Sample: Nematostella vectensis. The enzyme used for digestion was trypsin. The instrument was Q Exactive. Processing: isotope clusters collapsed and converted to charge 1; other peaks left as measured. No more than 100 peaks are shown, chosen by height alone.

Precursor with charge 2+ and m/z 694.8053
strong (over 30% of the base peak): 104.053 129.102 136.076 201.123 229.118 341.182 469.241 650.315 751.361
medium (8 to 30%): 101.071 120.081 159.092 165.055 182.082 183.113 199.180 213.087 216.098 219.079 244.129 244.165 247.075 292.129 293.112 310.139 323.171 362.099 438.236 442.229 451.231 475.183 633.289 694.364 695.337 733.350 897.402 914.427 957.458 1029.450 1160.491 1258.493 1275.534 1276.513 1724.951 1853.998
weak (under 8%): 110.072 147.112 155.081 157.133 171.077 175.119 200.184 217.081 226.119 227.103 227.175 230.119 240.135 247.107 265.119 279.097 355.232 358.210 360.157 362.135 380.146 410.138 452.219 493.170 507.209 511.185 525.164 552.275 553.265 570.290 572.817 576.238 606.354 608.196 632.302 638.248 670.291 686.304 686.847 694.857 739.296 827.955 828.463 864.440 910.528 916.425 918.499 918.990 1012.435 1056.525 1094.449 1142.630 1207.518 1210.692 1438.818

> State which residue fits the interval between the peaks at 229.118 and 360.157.
The observed gap, 131.039, agrees with the residue mass of methionine (M), 131.040.

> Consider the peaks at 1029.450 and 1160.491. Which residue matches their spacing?
Spacing 131.041 -> methionine (M), residue mass 131.040.

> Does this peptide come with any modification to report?
The answer is no.

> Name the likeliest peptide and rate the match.
1. IDMDYTPDKQY - confident

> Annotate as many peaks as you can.
101.071	imm. Q
104.053	imm. M
136.076	imm. Y
182.082	y1
201.123	a2
213.087	int PD
219.079	int DM-CO
229.118	b2
230.119	b2 isotope
244.129	int DK
247.075	int DM
247.107	int YT-H2O
265.119	int YT
279.097	int DY
292.129	y2-H2O
293.112	y2-NH3
310.139	y2
341.182	int PDK
360.157	b3
362.099	int DMD
362.135	int DYT-H2O
380.146	int DYT
410.138	int MDY
438.236	y3
442.229	int TPDK
469.241	int PDKQ
475.183	b4
511.185	int MDYT
525.164	int DMDY
553.265	y4
632.302	y5-H2O
633.289	y5-NH3
638.248	b5
650.315	y5
733.350	y6-H2O
739.296	b6
751.361	y6
897.402	y7-NH3
914.427	y7
1012.435	y8-NH3
1029.450	y8
1160.491	y9
1207.518	b10
1258.493	y10-NH3
1275.534	y10

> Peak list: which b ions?
b2, b3, b4, b5, b6 and b10.

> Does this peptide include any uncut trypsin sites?
1 missed, following K9.

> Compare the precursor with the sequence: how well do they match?
Expected m/z 694.8056; deviation -0.4 ppm.

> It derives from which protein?
Vitellogenin (NEMVEDRAFT_v1g205229, A7S177), residues 995 to 1005.